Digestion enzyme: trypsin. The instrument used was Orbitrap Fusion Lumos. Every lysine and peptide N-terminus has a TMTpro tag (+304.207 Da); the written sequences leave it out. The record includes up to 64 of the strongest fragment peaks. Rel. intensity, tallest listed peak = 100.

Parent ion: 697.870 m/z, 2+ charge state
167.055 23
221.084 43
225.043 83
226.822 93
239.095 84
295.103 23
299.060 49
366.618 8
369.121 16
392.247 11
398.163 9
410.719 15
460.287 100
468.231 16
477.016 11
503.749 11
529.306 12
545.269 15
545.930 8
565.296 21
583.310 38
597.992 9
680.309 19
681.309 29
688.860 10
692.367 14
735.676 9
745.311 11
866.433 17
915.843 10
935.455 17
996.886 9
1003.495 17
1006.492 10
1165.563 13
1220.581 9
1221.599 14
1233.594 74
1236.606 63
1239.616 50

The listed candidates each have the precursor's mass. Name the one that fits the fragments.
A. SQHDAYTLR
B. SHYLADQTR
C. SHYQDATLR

Answer: C
Match counts for b and y ions: 4 for A, 5 for B and 11 for C.

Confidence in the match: 0.99
Ions assigned:
* 460.287 = y4
* 866.433 = y7
* 1003.495 = y8
* 392.247 = b1
* 529.306 = b2
* 692.367 = b3
* 410.719 = b4²⁺
* 935.455 = b5
* 468.231 = b5²⁺
* 1006.492 = b6
* 503.749 = b6²⁺
* 545.269 = b7-H2O²⁺
* 688.860 = precursor-H2O²⁺